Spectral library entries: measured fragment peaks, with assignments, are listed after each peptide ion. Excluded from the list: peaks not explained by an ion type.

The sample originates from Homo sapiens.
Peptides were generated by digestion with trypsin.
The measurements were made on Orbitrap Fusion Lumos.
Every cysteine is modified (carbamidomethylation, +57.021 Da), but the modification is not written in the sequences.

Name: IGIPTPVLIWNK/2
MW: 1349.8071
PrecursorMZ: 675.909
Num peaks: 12
129.102 314 y1-H2O
143.117 605 a2
147.112 305 y1
171.112 826 b2
261.157 321 y2
310.214 275 internal PVL
435.268 189 y7^2
447.239 203 y3
534.317 262 y9^2
673.407 285 y5
869.528 999 y7
1067.626 798 y9
ID confidence: high

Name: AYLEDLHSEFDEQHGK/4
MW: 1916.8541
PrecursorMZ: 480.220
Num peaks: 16
204.133 170 y2
207.112 999 a2
235.108 162 b2
290.645 98 y5-H2O^2
341.194 187 y3
467.222 95 internal LHSE
607.264 205 y10^2
712.807 93 y12-NH3^2
713.321 164 y6
721.314 108 y12^2
721.815 159 y12^2 iso1
776.832 223 y13-H2O^2
785.844 225 y13^2
989.440 132 y8
1076.462 322 y9
1213.522 105 y10
ID confidence: high

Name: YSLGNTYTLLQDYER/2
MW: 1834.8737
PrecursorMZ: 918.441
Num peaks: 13
175.119 217 y1
223.106 135 a2
233.091 122 b2-H2O
251.102 153 b2
467.225 302 y3
582.257 247 y4
710.315 243 y5
823.392 515 y6
936.485 379 y7
1037.524 999 y8
1200.586 739 y9
1301.636 542 y10
1472.707 685 y12
ID confidence: high